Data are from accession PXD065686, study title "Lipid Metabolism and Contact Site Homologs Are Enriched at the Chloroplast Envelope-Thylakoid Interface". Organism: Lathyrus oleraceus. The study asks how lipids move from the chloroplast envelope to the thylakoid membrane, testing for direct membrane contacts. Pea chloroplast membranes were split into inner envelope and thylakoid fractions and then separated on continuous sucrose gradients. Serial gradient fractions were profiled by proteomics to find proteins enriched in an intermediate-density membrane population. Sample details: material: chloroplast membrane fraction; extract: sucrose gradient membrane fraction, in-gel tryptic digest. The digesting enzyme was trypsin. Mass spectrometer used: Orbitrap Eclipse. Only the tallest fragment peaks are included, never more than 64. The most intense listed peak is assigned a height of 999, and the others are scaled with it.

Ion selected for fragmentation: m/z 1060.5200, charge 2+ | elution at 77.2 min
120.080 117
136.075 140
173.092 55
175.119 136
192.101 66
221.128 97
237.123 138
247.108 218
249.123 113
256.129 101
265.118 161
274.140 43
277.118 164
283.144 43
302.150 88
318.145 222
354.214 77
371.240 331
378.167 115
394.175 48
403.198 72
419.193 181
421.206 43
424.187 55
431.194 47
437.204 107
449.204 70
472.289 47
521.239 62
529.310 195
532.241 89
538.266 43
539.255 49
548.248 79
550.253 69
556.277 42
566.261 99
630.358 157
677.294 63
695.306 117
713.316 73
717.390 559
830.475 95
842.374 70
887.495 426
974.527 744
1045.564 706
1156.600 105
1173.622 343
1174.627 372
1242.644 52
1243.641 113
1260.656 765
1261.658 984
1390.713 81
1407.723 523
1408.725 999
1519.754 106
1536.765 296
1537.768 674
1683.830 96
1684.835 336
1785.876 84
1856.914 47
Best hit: YTATFEFSQASGISTGTPVR
Certainty: 0.99
PTMs: none
Elemental formula: C94H142N24O32
Calculated mass: 2119.0222 Da
Precursor mass error: +1.5 ppm
Matched intensity: 74%
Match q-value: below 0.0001
Order not shown by the fragments: Y1-T2, A3-T4, P18-V19
What each peak is:
y13 iso1 1261.658
y13 1260.656
y10 974.527
y11 1045.564
y7 717.390
y14 1407.723
y9 887.495
y12 iso1 1174.627
y12 1173.622
y3 371.240
y15 1536.765
b3-H2O 318.145
b2-H2O 247.108
y5 529.310
b4-H2O 419.193
int(FE) 277.118
b2 265.118
y6 630.358
immonium Y 136.075
a2 237.123
y1 175.119
b6-H2O 695.306
immonium F 120.080
int(TFE) 378.167
int(TF) 249.123
b4 437.204
y12-NH3 1156.600
int(GTP) 256.129
b5-H2O 566.261
int(TF-CO) 221.128
y16 1683.830
y8 830.475
y3-NH3 354.214
b6 713.316
int(ATFE) 449.204
b7-H2O 842.374
int(TA) 173.092
int(FEF) 424.187
y13-H2O 1242.644
y4 472.289
int(TAT) 274.140
int(TATF) 421.206